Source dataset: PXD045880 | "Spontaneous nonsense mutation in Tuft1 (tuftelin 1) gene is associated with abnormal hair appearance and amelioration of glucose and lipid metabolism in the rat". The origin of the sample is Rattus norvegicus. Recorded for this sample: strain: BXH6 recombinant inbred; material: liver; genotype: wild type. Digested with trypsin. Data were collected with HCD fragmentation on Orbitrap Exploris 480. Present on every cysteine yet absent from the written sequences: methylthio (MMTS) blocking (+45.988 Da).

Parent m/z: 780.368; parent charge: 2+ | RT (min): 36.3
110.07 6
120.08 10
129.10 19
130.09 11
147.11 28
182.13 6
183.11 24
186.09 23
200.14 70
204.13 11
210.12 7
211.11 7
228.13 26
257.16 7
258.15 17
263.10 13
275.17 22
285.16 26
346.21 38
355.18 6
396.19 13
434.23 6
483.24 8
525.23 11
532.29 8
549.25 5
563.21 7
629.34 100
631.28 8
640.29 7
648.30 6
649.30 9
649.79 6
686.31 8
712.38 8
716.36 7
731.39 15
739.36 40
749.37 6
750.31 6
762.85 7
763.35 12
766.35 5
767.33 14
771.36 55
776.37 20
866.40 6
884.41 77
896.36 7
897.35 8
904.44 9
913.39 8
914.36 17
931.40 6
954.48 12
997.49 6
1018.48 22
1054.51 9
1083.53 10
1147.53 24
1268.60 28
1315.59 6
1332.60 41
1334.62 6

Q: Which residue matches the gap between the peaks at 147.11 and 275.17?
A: It works out to 128.06, which fits glutamine (Q) (residue mass 128.06).

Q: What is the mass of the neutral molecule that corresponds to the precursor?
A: It is 1558.721 Da, since (m/z − 1.00728) × 2 gives that value.

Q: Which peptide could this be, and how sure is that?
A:
1. QVGQENQM[Oxidation]PWAQK (prob. 0.99)

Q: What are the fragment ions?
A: 629.34 y5, 200.14 a2, 771.36 prec-H2O(2+), 1332.60 y11, 346.21 y3, 147.11 y1, 1268.60 y11-CH4SO, 228.13 b2, 285.16 b3, 1147.53 y9, 186.09 int. GQ, 1018.48 y8, 275.17 y2, 776.37 y6, 129.10 y1-H2O, 914.36 b8-NH3, 258.15 y2-NH3, 767.33 b7-NH3, 396.19 b4-NH3, 954.48 y8-CH4SO, 525.23 b5-NH3, 130.09 y1-NH3, 1083.53 y9-CH4SO, 904.44 y7, 483.24 int. PWAQ, 532.29 y4, 712.38 y6-CH4SO, 913.39 b8-H2O, 257.16 a3, 211.11 b2-NH3, 210.12 b2-H2O, 1315.59 y11-NH3, 931.40 b8, 355.18 int. PWA, 766.35 b7-H2O

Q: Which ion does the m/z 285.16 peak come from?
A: Identity of m/z 285.16: b3 - the first 3 residues (QVG), charge 1+.

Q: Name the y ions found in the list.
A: y1, y2, y3, y4, y5, y6, y7, y8, y9 and y11.

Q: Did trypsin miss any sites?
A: Zero missed sites.

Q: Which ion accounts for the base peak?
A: Ion y5 is the peak at m/z 629.34: the last 5 residues (PWAQK), charge 1+.